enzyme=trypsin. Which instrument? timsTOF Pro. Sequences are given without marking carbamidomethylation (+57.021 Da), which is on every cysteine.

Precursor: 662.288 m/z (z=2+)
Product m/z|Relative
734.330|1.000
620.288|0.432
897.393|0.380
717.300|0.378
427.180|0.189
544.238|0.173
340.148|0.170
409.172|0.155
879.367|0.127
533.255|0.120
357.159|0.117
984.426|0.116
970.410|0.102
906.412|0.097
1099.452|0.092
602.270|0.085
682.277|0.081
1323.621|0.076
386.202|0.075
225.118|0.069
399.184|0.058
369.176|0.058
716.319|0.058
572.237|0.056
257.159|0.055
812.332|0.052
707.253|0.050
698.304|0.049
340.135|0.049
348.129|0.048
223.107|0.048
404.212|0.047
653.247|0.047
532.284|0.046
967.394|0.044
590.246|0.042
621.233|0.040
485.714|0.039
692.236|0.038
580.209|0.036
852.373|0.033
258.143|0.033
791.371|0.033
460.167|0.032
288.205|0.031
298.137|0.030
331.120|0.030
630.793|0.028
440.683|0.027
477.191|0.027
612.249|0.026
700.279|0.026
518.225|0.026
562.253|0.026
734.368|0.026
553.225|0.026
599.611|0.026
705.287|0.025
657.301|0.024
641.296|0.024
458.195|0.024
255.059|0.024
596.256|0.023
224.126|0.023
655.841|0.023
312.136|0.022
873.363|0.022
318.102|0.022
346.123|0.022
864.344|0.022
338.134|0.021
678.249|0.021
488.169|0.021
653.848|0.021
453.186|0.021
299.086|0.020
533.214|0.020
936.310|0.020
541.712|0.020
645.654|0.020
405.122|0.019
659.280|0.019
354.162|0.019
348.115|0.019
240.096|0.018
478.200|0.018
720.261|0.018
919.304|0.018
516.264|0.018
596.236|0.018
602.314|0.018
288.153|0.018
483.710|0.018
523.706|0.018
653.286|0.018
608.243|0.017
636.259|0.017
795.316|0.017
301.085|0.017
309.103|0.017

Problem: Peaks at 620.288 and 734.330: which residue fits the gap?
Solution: The interval measures 114.042 and matches asparagine (N), residue mass 114.043.

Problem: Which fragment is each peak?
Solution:
m/z 404.212: y3+ +EQK
m/z 533.255: y4+ +E
m/z 620.288: y5+ +S
m/z 734.330: y6+ +N
m/z 897.393: y7+ +Y
m/z 984.426: y8+ +S
m/z 1099.452: y9+ +D
m/z 340.148: b3+ +(-17.03)-QID
m/z 427.180: b4+ +S
m/z 590.246: b5+ +Y
m/z 257.159: y2-H2O+
m/z 258.143: y2-NH3+
m/z 386.202: y3-H2O+
m/z 716.319: y6-H2O+
m/z 717.300: y6-NH3+
m/z 440.683: y7-NH3++
m/z 967.394: y8-NH3+
m/z 483.710: y8-H2O++
m/z 541.712: y9-NH3++
m/z 409.172: b4-H2O+
m/z 572.237: b5-H2O+
m/z 399.184: a4+
m/z 562.253: a5+
m/z 653.286: precursor-H2O++
m/z 346.123: internal SEE
m/z 460.167: internal NSEE

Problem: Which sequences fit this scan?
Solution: (-17.03)-QIDSYNSEEQK
Probability: 99%